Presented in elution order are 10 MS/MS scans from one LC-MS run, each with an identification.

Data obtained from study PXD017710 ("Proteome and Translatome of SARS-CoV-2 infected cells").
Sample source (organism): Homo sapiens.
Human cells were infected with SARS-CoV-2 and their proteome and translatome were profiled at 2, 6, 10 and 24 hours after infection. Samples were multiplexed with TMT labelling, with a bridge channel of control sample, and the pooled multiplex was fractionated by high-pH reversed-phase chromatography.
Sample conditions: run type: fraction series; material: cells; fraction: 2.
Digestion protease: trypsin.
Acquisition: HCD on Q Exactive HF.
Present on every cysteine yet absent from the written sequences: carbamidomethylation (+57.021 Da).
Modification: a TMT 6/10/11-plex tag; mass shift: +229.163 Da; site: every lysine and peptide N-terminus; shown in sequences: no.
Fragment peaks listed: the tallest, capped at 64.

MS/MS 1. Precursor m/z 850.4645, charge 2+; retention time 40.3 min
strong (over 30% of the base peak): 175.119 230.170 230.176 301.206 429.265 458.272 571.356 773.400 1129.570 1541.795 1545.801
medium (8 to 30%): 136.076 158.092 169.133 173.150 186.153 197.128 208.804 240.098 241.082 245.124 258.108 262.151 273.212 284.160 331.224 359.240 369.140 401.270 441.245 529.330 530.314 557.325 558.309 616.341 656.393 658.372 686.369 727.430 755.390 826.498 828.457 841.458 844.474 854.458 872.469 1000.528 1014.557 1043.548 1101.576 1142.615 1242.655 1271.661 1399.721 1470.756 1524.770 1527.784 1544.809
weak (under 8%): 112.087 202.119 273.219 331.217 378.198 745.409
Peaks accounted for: 175.119 [y1]; 359.240 [y3]; 616.341 [y5]; 1271.661 [y11]; 1399.721 [y12]; 301.206 [b1]; 429.265 [b2]; 557.325 [b3]; 656.393 [b4]; 727.430 [b5]; 826.498 [b6]; 158.092 [y1-NH3]; 273.212 [a1]; 401.270 [a2]; 529.330 [a3]; 841.458 [p-H2O++]; 112.087 [imm. R-NH3]; 230.170 [intact tag]
Proposed peptides:
1. AQQVAVQ[Deamidated]EQEIAR - 0.90

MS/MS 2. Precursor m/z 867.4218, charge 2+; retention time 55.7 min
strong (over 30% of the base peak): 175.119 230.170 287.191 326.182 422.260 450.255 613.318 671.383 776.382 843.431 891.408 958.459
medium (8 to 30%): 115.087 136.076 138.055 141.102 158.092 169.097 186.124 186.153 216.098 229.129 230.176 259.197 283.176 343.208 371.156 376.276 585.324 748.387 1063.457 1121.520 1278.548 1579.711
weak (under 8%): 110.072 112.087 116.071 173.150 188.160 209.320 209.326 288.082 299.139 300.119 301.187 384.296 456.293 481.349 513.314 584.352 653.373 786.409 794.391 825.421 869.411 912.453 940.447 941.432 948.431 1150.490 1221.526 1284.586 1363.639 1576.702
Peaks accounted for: 175.119 [y1]; 343.208 [y3]; 456.293 [y4]; 513.314 [y5]; 584.352 [y6]; 671.383 [y7]; 786.409 [y8]; 843.431 [y9]; 958.459 [y10]; 1121.520 [y11]; 1284.586 [y12]; 287.191 [b1]; 450.255 [b2]; 613.318 [b3]; 776.382 [b4]; 891.408 [b5]; 948.431 [b6]; 1063.457 [b7]; 1150.490 [b8]; 1221.526 [b9]; 1278.548 [b10]; 158.092 [y1-NH3]; 229.129 [y2-NH3]; 326.182 [y3-NH3]; 653.373 [y7-H2O]; 825.421 [y9-H2O]; 940.447 [y10-H2O]; 941.432 [y10-NH3]; 259.197 [a1]; 422.260 [a2]; 585.324 [a3]; 748.387 [a4]; 141.102 [int PA-CO]; 169.097 [int PA]; 216.098 [int SAG]; 288.082 [int N[Deamidated]GD]; 112.087 [imm. R-NH3]; 136.076 [imm. Y]; 230.170 [intact tag]
Proposed peptides:
1. GYYYN[Deamidated]GDSAGLPAR - 0.99

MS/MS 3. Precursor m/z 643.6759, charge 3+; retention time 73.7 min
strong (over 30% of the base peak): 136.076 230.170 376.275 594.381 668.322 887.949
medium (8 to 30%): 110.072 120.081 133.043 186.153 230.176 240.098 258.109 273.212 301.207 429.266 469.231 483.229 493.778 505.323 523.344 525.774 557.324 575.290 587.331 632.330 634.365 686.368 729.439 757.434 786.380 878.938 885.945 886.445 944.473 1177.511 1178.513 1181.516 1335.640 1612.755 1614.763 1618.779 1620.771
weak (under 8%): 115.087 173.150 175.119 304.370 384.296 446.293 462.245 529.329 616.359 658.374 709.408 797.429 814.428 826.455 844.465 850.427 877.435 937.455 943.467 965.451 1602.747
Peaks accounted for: 376.275 [y1]; 523.344 [y2]; 594.381 [y3]; 709.408 [y4]; 301.207 [b1]; 429.266 [b2]; 557.324 [b3]; 686.368 [b4]; 814.428 [b5]; 965.451 [b6]; 1335.640 [b10]; 273.212 [a1]; 529.329 [a3]; 658.374 [a4]; 937.455 [a6]; 258.109 [int AAD]; 120.081 [imm. F]; 230.170 [intact tag]
Proposed peptides:
1. AQQEQELAADAFK, carrying a sodium ion in place of a proton (+21.982 Da) at an undetermined site - 0.90

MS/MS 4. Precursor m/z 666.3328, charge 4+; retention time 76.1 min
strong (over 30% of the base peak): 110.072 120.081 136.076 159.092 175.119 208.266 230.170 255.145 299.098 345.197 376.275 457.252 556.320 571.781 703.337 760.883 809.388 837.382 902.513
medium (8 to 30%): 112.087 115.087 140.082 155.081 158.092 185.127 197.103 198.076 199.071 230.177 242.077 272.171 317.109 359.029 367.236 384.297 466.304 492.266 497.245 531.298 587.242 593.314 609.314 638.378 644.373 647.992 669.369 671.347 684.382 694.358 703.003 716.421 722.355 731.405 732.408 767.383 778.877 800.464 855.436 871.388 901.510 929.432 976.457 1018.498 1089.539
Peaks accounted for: 175.119 [y1]; 272.171 [y2]; 457.252 [y4]; 556.320 [y5]; 671.347 [y6]; 929.432 [y8]; 571.781 [y10++]; 778.877 [y13++]; 609.314 [y15+++]; 345.197 [b1]; 492.266 [b2]; 593.314 [b3]; 722.355 [b4]; 837.382 [b5]; 497.245 [b6++]; 760.883 [b10++]; 703.003 [b15+++]; 158.092 [y1-NH3]; 255.145 [y2-NH3]; 976.457 [b6-NH3]; 1089.539 [b7-NH3]; 694.358 [b9-H2O++]; 809.388 [a5]; 112.087 [imm. R-NH3]; 120.081 [imm. F]; 159.092 [imm. W]; 230.170 [intact tag]; 703.337 [b15+++ isotope]
Proposed peptides:
1. DFTEDRIWLN[Deamidated]GREEDVGQPR - 0.99

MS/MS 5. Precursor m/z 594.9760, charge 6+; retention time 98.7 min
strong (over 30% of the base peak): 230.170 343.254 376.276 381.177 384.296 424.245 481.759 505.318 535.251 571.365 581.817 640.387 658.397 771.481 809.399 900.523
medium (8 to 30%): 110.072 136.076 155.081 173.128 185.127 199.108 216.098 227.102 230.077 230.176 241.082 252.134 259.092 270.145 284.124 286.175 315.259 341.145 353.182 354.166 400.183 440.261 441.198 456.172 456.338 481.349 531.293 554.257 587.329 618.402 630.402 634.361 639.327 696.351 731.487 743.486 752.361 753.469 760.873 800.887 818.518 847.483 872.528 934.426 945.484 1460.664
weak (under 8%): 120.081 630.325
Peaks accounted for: 376.276 [y1]; 505.318 [y2]; 634.361 [y3]; 847.483 [y5]; 424.245 [y5++]; 481.759 [y6++]; 531.293 [y7++]; 581.817 [y8++]; 639.327 [y9++]; 696.351 [y10++]; 760.873 [y11++]; 809.399 [y12++]; 343.254 [b1]; 456.338 [b2]; 571.365 [b3]; 658.397 [b4]; 771.481 [b5]; 900.523 [b6]; 945.484 [y6-NH3]; 630.325 [y9-H2O++]; 752.361 [y11-NH3++]; 800.887 [y12-NH3++]; 640.387 [b4-H2O]; 753.469 [b5-H2O]; 315.259 [a1]; 630.402 [a4]; 743.486 [a5]; 872.528 [a6]; 155.081 [int PG]; 199.108 [int EP-CO]; 216.098 [int TN]; 227.102 [int EP]; 230.077 [int ND]; 241.082 [int EE-H2O]; 252.134 [int PPG]; 259.092 [int EE]; 284.124 [int PGE]; 341.145 [int PEN]; 381.177 [int EPPG]; 400.183 [int PSTN]; 456.172 [int PEND]; 535.251 [int PPGEPG]; 554.257 [int PGPSTN]; 230.170 [intact tag]
Proposed peptides:
1. LLDSLEPPGEPGPSTNIPENDTVDGREEK selected as M+1 - 0.98

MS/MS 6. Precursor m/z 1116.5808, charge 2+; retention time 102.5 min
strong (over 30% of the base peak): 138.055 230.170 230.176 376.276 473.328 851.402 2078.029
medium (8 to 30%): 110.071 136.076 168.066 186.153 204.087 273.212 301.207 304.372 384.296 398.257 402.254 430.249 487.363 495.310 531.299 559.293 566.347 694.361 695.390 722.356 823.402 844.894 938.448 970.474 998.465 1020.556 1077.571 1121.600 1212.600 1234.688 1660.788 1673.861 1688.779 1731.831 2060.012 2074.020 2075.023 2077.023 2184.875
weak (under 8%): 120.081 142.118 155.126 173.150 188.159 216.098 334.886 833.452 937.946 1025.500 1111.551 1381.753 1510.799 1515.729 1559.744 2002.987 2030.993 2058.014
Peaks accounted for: 376.276 [y1]; 473.328 [y2]; 1020.556 [y7]; 1121.600 [y8]; 1234.688 [y9]; 1381.753 [y10]; 1510.799 [y11]; 1673.861 [y12]; 301.207 [b1]; 430.249 [b2]; 559.293 [b3]; 722.356 [b4]; 851.402 [b5]; 998.465 [b6]; 1111.551 [b7]; 1212.600 [b8]; 1559.744 [b11]; 1688.779 [b12]; 273.212 [a1]; 402.254 [a2]; 531.299 [a3]; 694.361 [a4]; 823.402 [a5]; 970.474 [a6]; 1660.788 [a12]; 120.081 [imm. F]; 136.076 [imm. Y]; 230.170 [intact tag]
Proposed peptides:
1. AEEYEFLTPVEEAPK plus a sodium ion in place of a proton (+21.982 Da), site not determined - 0.90

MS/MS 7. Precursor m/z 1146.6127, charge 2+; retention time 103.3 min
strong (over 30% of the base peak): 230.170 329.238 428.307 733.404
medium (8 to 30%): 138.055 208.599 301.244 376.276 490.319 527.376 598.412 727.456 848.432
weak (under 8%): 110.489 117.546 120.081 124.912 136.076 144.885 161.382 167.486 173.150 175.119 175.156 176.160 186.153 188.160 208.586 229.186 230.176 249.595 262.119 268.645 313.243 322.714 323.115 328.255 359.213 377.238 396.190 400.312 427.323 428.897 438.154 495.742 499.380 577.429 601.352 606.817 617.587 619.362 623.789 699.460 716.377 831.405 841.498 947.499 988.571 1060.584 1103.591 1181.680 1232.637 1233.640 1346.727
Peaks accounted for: 376.276 [y1]; 490.319 [y2]; 619.362 [y3]; 733.404 [y4]; 848.432 [y5]; 947.499 [y6]; 1060.584 [y7]; 329.238 [b1]; 428.307 [b2]; 527.376 [b3]; 598.412 [b4]; 727.456 [b5]; 841.498 [b6]; 988.571 [b7]; 1103.591 [b8]; 1232.637 [b9]; 601.352 [y3-H2O]; 716.377 [y4-NH3]; 831.405 [y5-NH3]; 301.244 [a1]; 400.312 [a2]; 499.380 [a3]; 699.460 [a5]; 262.119 [int NF]; 120.081 [imm. F]; 230.170 [intact tag]; 1233.640 [b9 isotope]
Proposed peptides:
1. VVVAENFDEIVN[Deamidated]NENK - 0.98

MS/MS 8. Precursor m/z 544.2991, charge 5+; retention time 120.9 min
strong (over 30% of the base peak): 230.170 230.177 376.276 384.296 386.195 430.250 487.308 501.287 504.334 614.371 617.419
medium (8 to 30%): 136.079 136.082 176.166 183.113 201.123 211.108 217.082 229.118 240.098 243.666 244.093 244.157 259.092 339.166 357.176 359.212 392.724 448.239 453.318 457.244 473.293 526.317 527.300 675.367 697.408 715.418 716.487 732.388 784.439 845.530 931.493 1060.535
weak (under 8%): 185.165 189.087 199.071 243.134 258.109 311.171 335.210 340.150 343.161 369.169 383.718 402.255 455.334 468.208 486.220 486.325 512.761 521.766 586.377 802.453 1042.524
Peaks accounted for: 376.276 [y1]; 504.334 [y2]; 617.419 [y3]; 716.487 [y4]; 845.530 [y5]; 359.212 [b1]; 430.250 [b2]; 501.287 [b3]; 614.371 [b4]; 715.418 [b5]; 802.453 [b6]; 931.493 [b7]; 1060.535 [b8]; 486.325 [y2-H2O]; 487.308 [y2-NH3]; 244.157 [y2-NH3++]; 697.408 [b5-H2O]; 784.439 [b6-H2O]; 1042.524 [b8-H2O]; 402.255 [a2]; 473.293 [a3]; 586.377 [a4]; 189.087 [int TS]; 199.071 [int SE-H2O]; 201.123 [int EV-CO]; 211.108 [int EV-H2O]; 217.082 [int SE]; 229.118 [int EV]; 240.098 [int EQ-H2O]; 243.134 [int LE]; 244.093 [int GAD]; 258.109 [int EQ]; 259.092 [int EE]; 339.166 [int EQV-H2O]; 343.161 [int VGAD]; 357.176 [int EQV]; 486.220 [int DLEQ]; 230.170 [intact tag]
Proposed peptides:
1. EAALTSEEVGADLEQVEVLQK selected as M+1 - 0.98

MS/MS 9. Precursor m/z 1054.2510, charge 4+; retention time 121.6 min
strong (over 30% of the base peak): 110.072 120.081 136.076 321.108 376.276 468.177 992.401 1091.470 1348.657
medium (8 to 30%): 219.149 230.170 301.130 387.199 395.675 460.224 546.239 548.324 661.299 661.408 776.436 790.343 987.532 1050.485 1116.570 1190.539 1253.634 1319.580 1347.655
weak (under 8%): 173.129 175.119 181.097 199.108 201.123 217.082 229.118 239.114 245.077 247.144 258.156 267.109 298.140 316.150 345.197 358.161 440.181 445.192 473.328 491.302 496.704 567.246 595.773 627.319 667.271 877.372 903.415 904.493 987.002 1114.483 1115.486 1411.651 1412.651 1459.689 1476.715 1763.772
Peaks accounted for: 376.276 [y1]; 491.302 [y2]; 548.324 [y3]; 661.408 [y4]; 776.436 [y5]; 904.493 [y6]; 345.197 [b1]; 460.224 [b2]; 661.299 [b4]; 790.343 [b5]; 877.372 [b6]; 992.401 [b7]; 1091.470 [b8]; 1190.539 [b9]; 1319.580 [b10]; 1763.772 [b14]; 987.532 [y7-CH4SO]; 1116.570 [y8-CH4SO]; 1253.634 [y9-CH4SO]; 173.129 [int SL-CO]; 201.123 [int SL]; 217.082 [int ES]; 229.118 [int VE]; 239.114 [int HT]; 245.077 [int DE]; 267.109 [int HE]; 298.140 [int VES-H2O]; 301.130 [int YH]; 316.150 [int VES]; 358.161 [int LDE]; 445.192 [int ESLD]; 110.072 [imm. H]; 120.081 [imm. F]; 136.076 [imm. Y]; 230.170 [intact tag]
Proposed peptides:
1. DDSNESDVVESLDEIYHTGTFAQIHEM[Oxidation]QDLGDK selected as M+2 - 0.98

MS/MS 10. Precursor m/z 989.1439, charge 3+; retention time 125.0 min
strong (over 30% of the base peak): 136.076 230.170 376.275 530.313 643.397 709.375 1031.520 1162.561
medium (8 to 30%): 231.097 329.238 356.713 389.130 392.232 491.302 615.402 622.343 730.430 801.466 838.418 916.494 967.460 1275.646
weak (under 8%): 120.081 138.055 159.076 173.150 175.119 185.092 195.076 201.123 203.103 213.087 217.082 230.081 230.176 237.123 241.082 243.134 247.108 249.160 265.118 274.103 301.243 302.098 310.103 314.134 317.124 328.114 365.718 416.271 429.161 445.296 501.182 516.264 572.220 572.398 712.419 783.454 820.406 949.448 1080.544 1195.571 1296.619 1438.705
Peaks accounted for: 376.275 [y1]; 491.302 [y2]; 622.343 [y3]; 709.375 [y4]; 838.418 [y5]; 967.460 [y6]; 1080.544 [y7]; 1195.571 [y8]; 1296.619 [y9]; 329.238 [b1]; 416.271 [b2]; 530.313 [b3]; 643.397 [b4]; 730.430 [b5]; 801.466 [b6]; 916.494 [b7]; 1031.520 [b8]; 1162.561 [b9]; 1275.646 [b10]; 1438.705 [b11]; 820.406 [y5-H2O]; 949.448 [y6-H2O]; 712.419 [b5-H2O]; 783.454 [b6-H2O]; 301.243 [a1]; 615.402 [a4]; 159.076 [int SA]; 201.123 [int IS]; 203.103 [int TE-CO]; 213.087 [int TE-H2O]; 217.082 [int TD]; 231.097 [int TE]; 237.123 [int YT-CO]; 243.134 [int LE]; 247.108 [int YT-H2O]; 265.118 [int YT]; 274.103 [int SAD]; 302.098 [int ADD]; 389.130 [int SADD]; 136.076 [imm. Y]; 230.170 [intact tag]
Proposed peptides:
1. VSNISADDMLYTETDLEESMDK selected as M+1 - 0.99